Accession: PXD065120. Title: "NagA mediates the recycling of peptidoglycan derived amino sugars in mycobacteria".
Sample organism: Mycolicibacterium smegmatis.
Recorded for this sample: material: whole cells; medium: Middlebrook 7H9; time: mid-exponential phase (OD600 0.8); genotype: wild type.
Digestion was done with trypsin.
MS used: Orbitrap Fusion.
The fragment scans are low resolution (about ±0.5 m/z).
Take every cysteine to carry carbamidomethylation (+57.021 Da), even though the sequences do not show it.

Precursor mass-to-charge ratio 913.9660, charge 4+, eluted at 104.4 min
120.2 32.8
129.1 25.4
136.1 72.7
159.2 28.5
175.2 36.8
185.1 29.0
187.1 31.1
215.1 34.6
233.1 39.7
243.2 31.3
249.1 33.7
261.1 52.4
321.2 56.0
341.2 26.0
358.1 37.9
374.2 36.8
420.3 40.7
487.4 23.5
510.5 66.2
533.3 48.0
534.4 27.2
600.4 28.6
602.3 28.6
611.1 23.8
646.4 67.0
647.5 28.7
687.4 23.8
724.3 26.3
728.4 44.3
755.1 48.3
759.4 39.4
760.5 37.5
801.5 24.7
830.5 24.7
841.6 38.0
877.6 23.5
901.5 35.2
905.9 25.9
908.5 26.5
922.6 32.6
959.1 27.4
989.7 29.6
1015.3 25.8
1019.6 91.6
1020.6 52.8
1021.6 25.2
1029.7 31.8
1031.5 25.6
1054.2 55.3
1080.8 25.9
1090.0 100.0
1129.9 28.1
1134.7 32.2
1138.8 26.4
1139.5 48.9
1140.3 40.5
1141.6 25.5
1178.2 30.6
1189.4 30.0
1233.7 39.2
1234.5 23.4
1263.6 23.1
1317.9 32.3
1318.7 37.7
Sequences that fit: {"FDKGYISGYFVTDAERQEAVLEDPYILLVSSK": 0.99}
PTMs: none; Theoretical neutral mass: 3651.8348 Da; Error: +0.0 ppm; Cleavages seen: 15 of 31; Source protein: Chaperonin GroEL 2 (groEL2, A0QQU5); Position in protein: 193-224; Precursor neutral mass: 3651.835 Da; Order not fixed by the main ion series: F1-I6, S7-Y9, F10-D13, A14-Q17, A19-V20, S30-K32
Ion assignments:
120.2 32.8 = immonium F
129.1 25.4 = y1-H2O
136.1 72.7 = immonium Y
159.2 28.5 = unknown
175.2 36.8 = unknown
185.1 29.0 = unknown
187.1 31.1 = unknown
215.1 34.6 = unknown
233.1 39.7 = unknown
243.2 31.3 = unknown
249.1 33.7 = unknown
261.1 52.4 = unknown
321.2 56.0 = y3
341.2 26.0 = unknown
358.1 37.9 = unknown
374.2 36.8 = b3-NH3
420.3 40.7 = y4
487.4 23.5 = unknown
510.5 66.2 = y9^2+
533.3 48.0 = y5
534.4 27.2 = unknown
600.4 28.6 = unknown
602.3 28.6 = unknown
611.1 23.8 = unknown
646.4 67.0 = y6
647.5 28.7 = y6 iso1
687.4 23.8 = unknown
724.3 26.3 = b6
728.4 44.3 = unknown
755.1 48.3 = unknown
759.4 39.4 = y7
760.5 37.5 = unknown
801.5 24.7 = unknown
830.5 24.7 = unknown
841.6 38.0 = unknown
877.6 23.5 = unknown
901.5 35.2 = unknown
905.9 25.9 = unknown
908.5 26.5 = unknown
922.6 32.6 = y8
959.1 27.4 = unknown
989.7 29.6 = b17^2+
1015.3 25.8 = unknown
1019.6 91.6 = y9
1020.6 52.8 = y9 iso1
1021.6 25.2 = unknown
1029.7 31.8 = unknown
1031.5 25.6 = b9
1054.2 55.3 = b18^2+
1080.8 25.9 = y19^2+
1090.0 100.0 = unknown
1129.9 28.1 = unknown
1134.7 32.2 = y10
1138.8 26.4 = unknown
1139.5 48.9 = b20^2+
1140.3 40.5 = unknown
1141.6 25.5 = unknown
1178.2 30.6 = unknown
1189.4 30.0 = unknown
1233.7 39.2 = unknown
1234.5 23.4 = unknown
1263.6 23.1 = y11
1317.9 32.3 = b23^2+
1318.7 37.7 = unknown